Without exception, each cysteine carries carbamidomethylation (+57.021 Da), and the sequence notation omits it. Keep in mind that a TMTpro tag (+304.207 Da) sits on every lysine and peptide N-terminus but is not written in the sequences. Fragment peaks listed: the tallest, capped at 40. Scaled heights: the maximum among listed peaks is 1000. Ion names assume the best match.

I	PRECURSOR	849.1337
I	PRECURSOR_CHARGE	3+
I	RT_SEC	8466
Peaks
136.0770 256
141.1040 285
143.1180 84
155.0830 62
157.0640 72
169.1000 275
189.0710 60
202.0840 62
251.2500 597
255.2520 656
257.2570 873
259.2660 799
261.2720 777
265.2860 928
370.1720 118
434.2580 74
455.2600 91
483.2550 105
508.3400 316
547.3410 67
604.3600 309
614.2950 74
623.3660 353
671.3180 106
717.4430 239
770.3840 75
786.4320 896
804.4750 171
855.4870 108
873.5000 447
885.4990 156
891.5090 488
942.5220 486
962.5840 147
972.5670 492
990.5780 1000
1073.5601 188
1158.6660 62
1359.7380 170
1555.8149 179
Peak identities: 136.0770 (imm. Y), 189.0710 (internal-MG), 202.0840 (internal-SGG), 370.1720 (internal-PASGG), 434.2580 (b1), 483.2550 (internal-PASGGL), 508.3400 (y2), 547.3410 (b2), 604.3600 (b3), 623.3660 (y3), 717.4430 (b4), 786.4320 (y4), 804.4750 (b5), 873.5000 (b6-H2O), 885.4990 (y5), 891.5090 (b6), 942.5220 (y6), 962.5840 (a7), 972.5670 (b7-H2O), 990.5780 (b7), 1073.5601 (y7), 1158.6660 (b9), 1359.7380 (b12), 1555.8149 (y13)
Candidates, best first:
  ELGLSSVPASGGLMGVYDGK | secure, 99%
Mods: only the fixed ones
Precursor mass error: +1.5 ppm
Intensity explained: 54%
Bond coverage: 15 of 19
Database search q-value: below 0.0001
From protein: Prenylcysteine oxidase 1 (Pcyox1, G3HXK8)
Residues: 105-124
Species: Cricetulus griseus

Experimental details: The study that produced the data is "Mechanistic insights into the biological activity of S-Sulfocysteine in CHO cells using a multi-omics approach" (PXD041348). Taxonomy: Cricetulus griseus. The sample: run type: fraction series; strain: CHO-K1 GS; material: cells; extract: tryptic peptides, high pH reversed-phase fraction; fraction: fraction 3. The proteins underwent trypsin digestion. Data acquired on timsTOF Pro.